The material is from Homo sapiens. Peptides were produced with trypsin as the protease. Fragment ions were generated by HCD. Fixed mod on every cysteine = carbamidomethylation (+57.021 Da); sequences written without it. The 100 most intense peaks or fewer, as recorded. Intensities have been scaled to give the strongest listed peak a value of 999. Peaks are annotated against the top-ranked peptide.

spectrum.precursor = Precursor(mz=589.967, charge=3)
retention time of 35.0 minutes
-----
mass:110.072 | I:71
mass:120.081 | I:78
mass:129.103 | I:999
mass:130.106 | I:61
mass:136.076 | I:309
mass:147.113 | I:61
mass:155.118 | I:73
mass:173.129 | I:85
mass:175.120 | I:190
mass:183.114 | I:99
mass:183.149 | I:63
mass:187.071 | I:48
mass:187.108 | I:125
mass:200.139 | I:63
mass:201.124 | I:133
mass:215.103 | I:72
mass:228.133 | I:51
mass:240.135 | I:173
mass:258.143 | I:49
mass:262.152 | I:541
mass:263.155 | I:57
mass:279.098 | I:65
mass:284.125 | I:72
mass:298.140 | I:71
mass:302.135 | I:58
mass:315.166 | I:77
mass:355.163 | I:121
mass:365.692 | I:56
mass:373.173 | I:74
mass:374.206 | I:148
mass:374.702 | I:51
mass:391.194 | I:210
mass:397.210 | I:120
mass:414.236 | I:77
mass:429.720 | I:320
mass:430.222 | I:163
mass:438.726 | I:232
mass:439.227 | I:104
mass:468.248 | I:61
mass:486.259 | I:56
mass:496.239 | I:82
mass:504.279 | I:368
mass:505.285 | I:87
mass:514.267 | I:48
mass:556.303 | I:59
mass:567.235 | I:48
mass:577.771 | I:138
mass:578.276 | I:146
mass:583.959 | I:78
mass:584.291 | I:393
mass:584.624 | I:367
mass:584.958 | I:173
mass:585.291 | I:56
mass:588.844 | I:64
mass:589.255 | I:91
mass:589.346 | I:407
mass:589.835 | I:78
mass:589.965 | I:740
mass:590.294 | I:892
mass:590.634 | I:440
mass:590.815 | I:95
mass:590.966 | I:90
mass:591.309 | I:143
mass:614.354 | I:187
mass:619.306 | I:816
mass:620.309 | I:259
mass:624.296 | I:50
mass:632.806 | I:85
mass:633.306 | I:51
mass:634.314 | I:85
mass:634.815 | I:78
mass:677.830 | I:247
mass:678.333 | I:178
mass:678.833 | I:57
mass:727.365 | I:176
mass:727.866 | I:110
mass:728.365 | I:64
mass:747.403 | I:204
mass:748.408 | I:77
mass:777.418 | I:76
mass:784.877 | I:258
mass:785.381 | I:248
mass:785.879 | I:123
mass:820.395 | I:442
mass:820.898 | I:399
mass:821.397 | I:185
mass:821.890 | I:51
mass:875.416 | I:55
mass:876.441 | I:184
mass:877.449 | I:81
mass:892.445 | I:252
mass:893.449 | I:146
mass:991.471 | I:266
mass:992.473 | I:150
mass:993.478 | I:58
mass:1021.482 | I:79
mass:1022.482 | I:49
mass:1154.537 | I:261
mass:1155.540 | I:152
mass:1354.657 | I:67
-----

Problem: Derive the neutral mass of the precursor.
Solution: With 1.00728 as the proton mass, (m/z − 1.00728) × 3 = 1766.879 Da.

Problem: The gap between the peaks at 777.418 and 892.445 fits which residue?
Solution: Measured gap 115.027 versus residue mass 115.027: a match to asparagine (N) with deamidation.

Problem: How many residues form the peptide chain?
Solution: 15 residues in total.

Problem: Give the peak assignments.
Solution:
175.120 y1
262.152 y2
391.194 y3
504.279 y4
619.306 y5
747.403 y6
374.206 y6++
876.441 y7
438.726 y7++
991.471 y8
496.239 y8++
1154.537 y9
577.771 y9++
634.314 y10++
1354.657 y11
677.830 y11++
727.365 y12++
784.877 y13++
820.395 y14++
200.139 b2
315.166 b3
414.236 b4
614.354 b6
777.418 b7
892.445 b8
1021.482 b9
632.806 b11++
365.692 y6-NH3++
429.720 y7-H2O++
183.114 b2-NH3
298.140 b3-NH3
397.210 b4-NH3
875.416 b8-NH3
624.296 b11-NH3++
583.959 parent-H2O+++
584.291 parent-NH3+++
589.965 parent+++
173.129 int SL-CO
187.071 int AD
187.108 int VS
201.124 int SL
215.103 int DV
240.135 int EK-H2O
258.143 int EK
279.098 int YN(+0.98)
284.125 int DVS-H2O
302.135 int DVS
355.163 int N(+0.98)EK-H2O
373.173 int N(+0.98)EK
486.259 int EKDI
136.076 imm(Y)
263.155 y2 iso1
430.222 y7-H2O++ iso1
439.227 y7++ iso1
505.285 y4 iso1
578.276 y9++ iso1
584.624 parent-NH3+++ iso1
584.958 parent-NH3+++ iso2
585.291 parent-NH3+++ iso3
590.294 parent+++ iso1
590.634 parent+++ iso2
590.966 parent+++ iso3
620.309 y5 iso1
633.306 b11++ iso1
634.815 y10++ iso1
678.333 y11++ iso1
678.833 y11++ iso2
727.866 y12++ iso1
728.365 y12++ iso2
748.408 y6 iso1
785.381 y13++ iso1
785.879 y13++ iso2
820.898 y14++ iso1
821.397 y14++ iso2
877.449 y7 iso1
893.449 b8 iso1
992.473 y8 iso1
993.478 y8 iso2
1022.482 b9 iso1
1155.540 y9 iso1

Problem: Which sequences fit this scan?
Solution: KADVSLYN(+0.98)EKDIESR
Confidence: 99%
Alternatives: n/a

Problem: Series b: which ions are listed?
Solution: b2, b3, b4, b6, b7, b8, b9 and b11.

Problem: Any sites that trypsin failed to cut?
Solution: 2, C-terminal to K1 and K10.

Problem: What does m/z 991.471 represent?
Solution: The peak at m/z 991.471 comes from y8, that is, the last 8 residues (NEKDIESR), charge 1+.